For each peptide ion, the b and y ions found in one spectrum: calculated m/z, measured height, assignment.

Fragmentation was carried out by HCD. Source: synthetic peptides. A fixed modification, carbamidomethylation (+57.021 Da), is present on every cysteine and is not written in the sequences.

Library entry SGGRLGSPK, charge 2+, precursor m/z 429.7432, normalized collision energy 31
145.061 11 b2
147.113 27 y1
244.166 51 y2
308.164 4 b7++
331.198 3 y3
356.690 7 b8++
358.183 8 b4
386.227 10 y8++
388.219 3 y4
471.267 4 b5
501.303 3 y5
528.289 17 b6
615.321 100 b7
712.374 3 b8
714.426 2 y7
771.447 8 y8

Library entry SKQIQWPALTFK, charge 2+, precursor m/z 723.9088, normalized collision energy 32
147.113 26 y1
216.134 50 b2
294.181 21 y2
344.193 47 b3
395.229 25 y3
457.277 19 b4
508.313 13 y4
579.350 3 y5
585.336 10 b5
676.403 100 y6
680.393 11 y11++
771.415 14 b6
862.482 59 y7
939.505 6 b8
990.541 34 y8
1052.589 2 b9
1103.625 39 y9
1153.636 3 b10
1231.683 27 y10

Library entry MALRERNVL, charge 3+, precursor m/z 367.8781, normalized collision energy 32
132.102 11 y1
203.085 2 b2
231.170 3 y2
379.211 5 b6++
393.733 11 y6++
436.232 12 b7++
450.275 21 y7++
472.270 3 b4
485.793 100 y8++
501.314 5 y4
630.357 8 y5

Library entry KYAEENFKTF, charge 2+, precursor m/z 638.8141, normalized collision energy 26
166.086 17 y1
267.134 79 y2
292.166 14 b2
363.203 7 b3
395.229 17 y3
492.245 7 b4
505.751 10 b8++
556.275 89 b9++
621.288 24 b5
656.340 8 y5
735.331 14 b6
785.383 12 y6
882.399 60 b7
914.425 10 y7
985.463 43 y8
1010.494 100 b8
1148.526 40 y9

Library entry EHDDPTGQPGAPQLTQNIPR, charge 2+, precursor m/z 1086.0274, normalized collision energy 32
175.119 3 y1
267.109 18 b2
272.172 18 y2
382.136 10 b3
385.256 2 y3
497.163 23 b4
499.299 3 y4
594.215 2 b5
627.357 5 y5
646.359 3 y12++
695.263 4 b6
728.405 9 y6
752.285 6 b7
837.950 2 y16++
841.489 6 y7
880.343 32 b8
969.548 1 y8
977.396 1 b9
1021.506 3 y19++
1034.417 2 b10
1066.600 46 y9
1105.454 9 b11
1137.637 5 y10
1194.659 6 y11
1291.712 100 y12
1419.770 5 y13
1443.650 2 b14
1476.792 11 y14
1577.839 2 y15
1674.892 16 y16
1789.919 2 y17
1904.946 2 y18

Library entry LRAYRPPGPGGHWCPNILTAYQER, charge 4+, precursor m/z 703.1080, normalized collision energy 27
175.119 5 y1
304.162 1 y2
384.188 2 y6++
432.220 5 y3
482.590 11 b13+++
535.933 76 b14+++
568.284 4 b15+++
595.283 18 y4
602.820 37 y10++
606.299 100 b16+++
630.341 63 b12++
643.993 76 b17+++
666.321 27 y5
681.688 24 b18+++
682.835 7 y11++
715.371 8 b19+++
723.381 28 b13++
767.368 79 y6
769.380 7 y20+++
803.396 62 b14++
847.413 3 y22+++
880.452 60 y7
908.944 8 b16++
965.486 5 b17++
993.536 14 y8
1107.579 7 y9
1204.632 32 y10

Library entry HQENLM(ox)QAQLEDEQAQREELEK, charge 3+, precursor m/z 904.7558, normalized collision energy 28
147.113 35 y1
266.125 100 b2
276.155 24 y2
389.239 24 y3
395.167 18 b3
449.198 17 b7++
484.716 17 b8++
509.210 9 b4
518.282 13 y4
565.794 12 y9++
622.294 25 b5
630.315 40 y10++
687.828 26 y11++
752.350 9 y12++
769.330 19 b6
808.892 13 y13++
872.921 15 y14++
897.388 10 b7
908.440 16 y15++
931.484 11 y7
968.425 18 b8
972.469 21 y16++
1002.521 11 y8
1045.987 27 y17++
1096.484 14 b9
1102.529 12 y18++
1159.550 23 y19++
1162.514 36 b19++
1219.056 19 b20++
1224.071 80 y20++
1259.623 13 y10
1283.577 30 b21++
1288.101 27 y21++
1374.650 16 y11

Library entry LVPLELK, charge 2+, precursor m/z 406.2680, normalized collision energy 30
147.113 11 y1
213.160 23 b2
260.197 16 y2
300.192 75 y5++
389.239 12 y3
502.324 17 y4
599.376 100 y5

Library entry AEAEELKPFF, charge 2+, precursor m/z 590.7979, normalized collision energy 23
166.086 24 y1
201.087 90 b2
272.124 28 b3
313.155 6 y2
390.718 1 y6++
401.167 16 b4
410.207 36 y3
434.724 1 b8++
455.239 2 y7++
490.758 25 y8++
508.258 3 b9++
530.209 16 b5
538.302 36 y4
555.279 6 y9++
643.293 28 b6
651.386 30 y5
771.388 10 b7
780.429 45 y6
868.441 3 b8
909.472 39 y7
980.509 100 y8
1015.509 24 b9
1109.551 1 y9